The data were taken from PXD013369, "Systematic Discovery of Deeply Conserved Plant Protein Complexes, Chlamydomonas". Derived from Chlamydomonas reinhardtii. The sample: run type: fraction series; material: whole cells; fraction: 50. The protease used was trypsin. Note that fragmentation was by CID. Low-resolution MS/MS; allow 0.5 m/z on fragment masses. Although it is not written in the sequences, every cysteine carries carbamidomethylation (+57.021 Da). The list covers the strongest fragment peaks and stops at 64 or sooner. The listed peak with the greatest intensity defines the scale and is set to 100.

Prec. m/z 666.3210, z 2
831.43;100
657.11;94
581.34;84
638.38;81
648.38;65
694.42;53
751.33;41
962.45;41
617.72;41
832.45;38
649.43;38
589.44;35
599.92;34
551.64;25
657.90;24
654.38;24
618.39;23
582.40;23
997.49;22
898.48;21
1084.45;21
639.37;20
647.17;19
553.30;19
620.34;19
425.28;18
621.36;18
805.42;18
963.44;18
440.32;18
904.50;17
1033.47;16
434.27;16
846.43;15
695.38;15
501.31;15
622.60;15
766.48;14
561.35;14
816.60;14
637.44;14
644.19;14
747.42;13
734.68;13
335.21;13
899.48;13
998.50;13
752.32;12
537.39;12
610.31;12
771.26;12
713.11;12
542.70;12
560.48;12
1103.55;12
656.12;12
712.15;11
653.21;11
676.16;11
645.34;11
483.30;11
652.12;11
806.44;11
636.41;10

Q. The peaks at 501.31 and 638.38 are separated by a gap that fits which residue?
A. A residue mass of 137.06, that of histidine (H), matches the observed gap of 137.07.

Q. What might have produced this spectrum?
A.
1) PGGSAMHIFVCR: very high

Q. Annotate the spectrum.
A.
y2: 335.21
y3: 434.27
y4: 581.34
y5: 694.42
y6: 831.43
y7: 962.45
y8: 1033.47
y10(2+): 589.44
y11(2+): 617.72
b6: 501.31
b7: 638.38
b8: 751.33
b9: 898.48
b10: 997.49
y9-17: 1103.55
b6-18: 483.30
b7-18: 620.34
parent-18(2+): 657.11
y4 isotope: 582.40
b7 isotope: 639.37
y5 isotope: 695.38
b8 isotope: 752.32
y6 isotope: 832.45
b9 isotope: 899.48
y7 isotope: 963.44
b10 isotope: 998.50

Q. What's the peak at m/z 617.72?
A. The peak at m/z 617.72 belongs to y11(2+), i.e. the last 11 residues (GGSAMHIFVCR), charge 2+.